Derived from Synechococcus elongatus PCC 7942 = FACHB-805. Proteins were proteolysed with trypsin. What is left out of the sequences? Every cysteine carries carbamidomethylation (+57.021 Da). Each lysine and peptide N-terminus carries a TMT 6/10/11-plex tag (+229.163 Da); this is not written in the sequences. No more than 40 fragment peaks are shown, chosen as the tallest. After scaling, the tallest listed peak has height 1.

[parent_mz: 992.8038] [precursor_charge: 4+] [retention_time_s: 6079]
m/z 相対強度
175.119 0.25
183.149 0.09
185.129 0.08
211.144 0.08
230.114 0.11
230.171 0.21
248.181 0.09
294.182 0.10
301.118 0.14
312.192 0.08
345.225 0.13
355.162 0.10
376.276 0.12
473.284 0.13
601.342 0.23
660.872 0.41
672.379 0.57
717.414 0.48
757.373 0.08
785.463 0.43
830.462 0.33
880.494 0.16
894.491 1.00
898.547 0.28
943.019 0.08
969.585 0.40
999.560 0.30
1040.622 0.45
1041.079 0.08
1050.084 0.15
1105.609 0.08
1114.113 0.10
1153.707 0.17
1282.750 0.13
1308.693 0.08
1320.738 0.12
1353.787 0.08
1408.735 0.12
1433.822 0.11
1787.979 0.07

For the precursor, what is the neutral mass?
3967.186 Da, where the mass equals 4 times (m/z − 1.00728).

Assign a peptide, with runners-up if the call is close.
TVLTIYREDLPEQPLTQTTDAAEIAALLAQQGLR
Reliability: 0.90

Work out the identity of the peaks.
| m/z | ion |
|---|---|
| 175.119 | y1+ |
| 183.149 | internal LP-CO |
| 185.129 | internal IA |
| 211.144 | internal LP |
| 230.114 | internal TQ |
| 230.171 | intact tag |
| 294.182 | internal PLT-H2O |
| 312.192 | internal PLT |
| 345.225 | y3+ |
| 355.162 | internal PEQ |
| 473.284 | y4+ |
| 601.342 | y5+ |
| 660.872 | b9++ |
| 672.379 | y6+ |
| 717.414 | b10++ |
| 785.463 | y7+ |
| 830.462 | b12++ |
| 894.491 | b13++ |
| 898.547 | y8+ |
| 943.019 | b14++ |
| 969.585 | y9+ |
| 999.560 | b15++ |
| 1040.622 | y10+ |
| 1041.079 | b16-H2O++ |
| 1050.084 | b16++ |
| 1105.609 | b17-NH3++ |
| 1114.113 | b17++ |
| 1153.707 | y11+ |
| 1282.750 | y12+ |
| 1320.738 | b9+ |
| 1353.787 | y13+ |
| 1433.822 | b10+ |
| 1787.979 | b13+ |

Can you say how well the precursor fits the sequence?
The calculated m/z equals 992.7940; accordingly, the error equals +9.9 ppm.

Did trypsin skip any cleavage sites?
1, C-terminal to R7.

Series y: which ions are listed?
y1, y3, y4, y5, y6, y7, y8, y9, y10, y11, y12 and y13.